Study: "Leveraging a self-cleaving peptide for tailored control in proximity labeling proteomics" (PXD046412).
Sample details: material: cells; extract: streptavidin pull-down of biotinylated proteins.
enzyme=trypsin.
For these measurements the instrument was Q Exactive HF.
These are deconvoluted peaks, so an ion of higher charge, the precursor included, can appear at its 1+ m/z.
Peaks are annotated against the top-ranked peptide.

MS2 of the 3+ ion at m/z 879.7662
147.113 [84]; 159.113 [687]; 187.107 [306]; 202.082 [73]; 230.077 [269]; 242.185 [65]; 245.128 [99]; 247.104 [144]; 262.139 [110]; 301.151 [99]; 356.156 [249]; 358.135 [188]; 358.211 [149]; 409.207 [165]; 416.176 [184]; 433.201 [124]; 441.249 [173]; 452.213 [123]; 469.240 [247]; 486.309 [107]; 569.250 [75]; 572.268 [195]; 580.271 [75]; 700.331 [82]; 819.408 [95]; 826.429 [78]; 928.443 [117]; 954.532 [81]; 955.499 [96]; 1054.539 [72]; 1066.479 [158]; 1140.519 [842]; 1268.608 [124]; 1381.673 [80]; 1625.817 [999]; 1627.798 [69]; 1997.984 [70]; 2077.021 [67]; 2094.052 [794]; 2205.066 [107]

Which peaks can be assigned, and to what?
147.113 -> y1 +K, 262.139 -> y2 +D, 409.207 -> y3 +F, 572.268 -> y4 +Y, 700.331 -> y5 +Q, 928.443 -> y7 +DI, 1140.519 -> y9 +PD, 1268.608 -> y10 +K, 1625.817 -> y13 +PFL, 955.499 -> y16++ +GNL, 2094.052 -> y18 +PS, 187.107 -> b2 +SV, 301.151 -> b3 +N, 416.176 -> b4 +D, 2077.021 -> y18-NH3, 2205.066 -> y19-NH3, 159.113 -> a2, 202.082 -> internal ND-CO, 230.077 -> internal ND, 242.185 -> internal LK, 245.128 -> internal PF, 356.156 -> internal PSGN, 358.135 -> internal NDQ, 358.211 -> internal LPF, 469.240 -> internal PSGNL, 486.309 -> internal PFLK

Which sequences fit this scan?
{"SVNDQPSGNLPFLKPDDIQYFDK": 0.99}

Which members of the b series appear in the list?
b2, b3 and b4.

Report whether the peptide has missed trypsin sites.
Zero.